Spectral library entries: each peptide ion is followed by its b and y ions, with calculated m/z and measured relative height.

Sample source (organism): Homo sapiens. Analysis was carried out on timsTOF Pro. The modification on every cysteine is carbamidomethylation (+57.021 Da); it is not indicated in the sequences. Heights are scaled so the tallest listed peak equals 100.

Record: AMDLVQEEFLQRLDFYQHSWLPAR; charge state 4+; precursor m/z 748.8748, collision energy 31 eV
<pre>
318.112 | 100 = b3
343.209 | 53 = y3
431.196 | 59 = b4
433.735 | 71 = y7²⁺
456.293 | 63 = y4
530.264 | 19 = b5
642.372 | 57 = y5
729.404 | 39 = y6
866.463 | 6 = y7
1232.114 | 60 = y19²⁺
</pre>

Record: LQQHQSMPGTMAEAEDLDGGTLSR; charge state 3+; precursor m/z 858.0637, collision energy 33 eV
<pre>
554.764 | 100 = b10²⁺
590.326 | 28 = y6
705.353 | 51 = y7
720.324 | 93 = b13²⁺
853.398 | 94 = b7
933.464 | 36 = y9
1007.473 | 56 = b9
1033.462 | 56 = y20²⁺
1133.543 | 43 = y11
1239.561 | 47 = b11
</pre>

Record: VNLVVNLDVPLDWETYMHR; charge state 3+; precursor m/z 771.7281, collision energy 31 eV
<pre>
214.119 | 55 = b2
312.178 | 41 = y2
426.271 | 51 = b4
525.340 | 26 = b5
674.311 | 28 = y10²⁺
707.329 | 43 = y5
752.466 | 15 = b7
781.359 | 100 = y12²⁺
836.372 | 33 = y6
867.493 | 24 = b8
894.922 | 78 = y14²⁺
944.457 | 42 = y15²⁺
993.991 | 41 = y16²⁺
1050.533 | 13 = y17²⁺
1347.615 | 10 = y10
</pre>

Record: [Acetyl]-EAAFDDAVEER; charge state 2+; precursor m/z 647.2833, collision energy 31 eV
<pre>
304.162 | 34 = y2
433.204 | 100 = y3
603.310 | 51 = y5
833.364 | 31 = y7
861.362 | 22 = b8
</pre>

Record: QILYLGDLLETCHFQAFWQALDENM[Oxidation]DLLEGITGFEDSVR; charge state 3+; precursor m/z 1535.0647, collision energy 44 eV
<pre>
361.219 | 52 = y3
476.246 | 45 = y4
605.289 | 40 = y5
809.379 | 26 = y7
849.406 | 100 = y15²⁺
910.427 | 28 = y8
970.949 | 58 = y17²⁺
1085.004 | 48 = y19²⁺
1158.641 | 26 = b10
</pre>

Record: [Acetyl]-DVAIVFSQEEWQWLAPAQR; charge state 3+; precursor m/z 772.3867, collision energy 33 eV
<pre>
441.234 | 55 = b4
774.403 | 84 = b7
937.963 | 51 = y15²⁺
969.526 | 86 = y8
994.505 | 100 = y16²⁺
1030.023 | 61 = y17²⁺
</pre>

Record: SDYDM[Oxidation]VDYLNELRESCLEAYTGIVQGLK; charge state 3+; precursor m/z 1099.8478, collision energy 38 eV
<pre>
481.157 | 100 = b4
628.192 | 49 = b5
714.451 | 27 = y7
727.260 | 23 = b6
815.499 | 35 = y8
842.287 | 39 = b7
978.562 | 29 = y9
1033.533 | 26 = y18²⁺
1049.599 | 25 = y10
1090.554 | 51 = y19²⁺
1160.491 | 42 = b19²⁺
1178.642 | 45 = y11
1242.022 | 46 = b20²⁺
1335.676 | 40 = y23²⁺
</pre>

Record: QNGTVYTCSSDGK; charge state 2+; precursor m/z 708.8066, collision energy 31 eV
<pre>
493.225 | 73 = y5
653.256 | 80 = y6
754.304 | 100 = y7
917.367 | 29 = y8
1016.435 | 58 = y9
</pre>

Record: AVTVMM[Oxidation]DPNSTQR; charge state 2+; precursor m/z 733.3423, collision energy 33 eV
<pre>
272.160 | 56 = b3
371.229 | 53 = b4
404.225 | 23 = y3
502.269 | 67 = b5
605.300 | 66 = y5
702.353 | 100 = y6
764.332 | 50 = b7
817.380 | 27 = y7
964.415 | 33 = y8
1095.456 | 42 = y9
1194.524 | 8 = y10
</pre>

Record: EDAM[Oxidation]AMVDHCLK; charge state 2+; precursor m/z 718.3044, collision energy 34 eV
<pre>
316.114 | 73 = b3
420.228 | 64 = y3
463.149 | 32 = b4
534.186 | 63 = b5
557.286 | 28 = y4
665.227 | 27 = b6
672.313 | 87 = y5
764.295 | 27 = b7
771.382 | 47 = y6
902.422 | 18 = y7
973.459 | 100 = y8
</pre>

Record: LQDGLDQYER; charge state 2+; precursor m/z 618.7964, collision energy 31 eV
<pre>
467.225 | 69 = y3
595.283 | 100 = y4
710.310 | 47 = y5
880.416 | 73 = y7
995.443 | 58 = y8
</pre>

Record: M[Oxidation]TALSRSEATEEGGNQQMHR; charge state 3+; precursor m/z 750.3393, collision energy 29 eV
<pre>
338.676 | 39 = b6²⁺
382.192 | 31 = b7²⁺
446.713 | 100 = b8²⁺
676.345 | 44 = b6
679.299 | 56 = y12²⁺
690.309 | 43 = b13²⁺
743.821 | 57 = y13²⁺
763.377 | 29 = b7
787.337 | 55 = y14²⁺
892.419 | 30 = b8
1037.949 | 37 = b19²⁺
1357.591 | 16 = y12
</pre>

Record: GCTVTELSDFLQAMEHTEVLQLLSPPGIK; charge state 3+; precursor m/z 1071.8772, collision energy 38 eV
<pre>
319.107 | 100 = b3
511.324 | 37 = y5
824.524 | 36 = y8
848.382 | 31 = b8
1227.141 | 90 = y22²⁺
</pre>

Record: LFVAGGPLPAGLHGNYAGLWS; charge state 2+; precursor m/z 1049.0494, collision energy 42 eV
<pre>
292.129 | 100 = y2
405.213 | 72 = y3
431.265 | 88 = b4
533.272 | 66 = y5
545.308 | 18 = b6
642.361 | 54 = b7
755.445 | 88 = b8
1117.542 | 56 = y10
1174.564 | 41 = y11
</pre>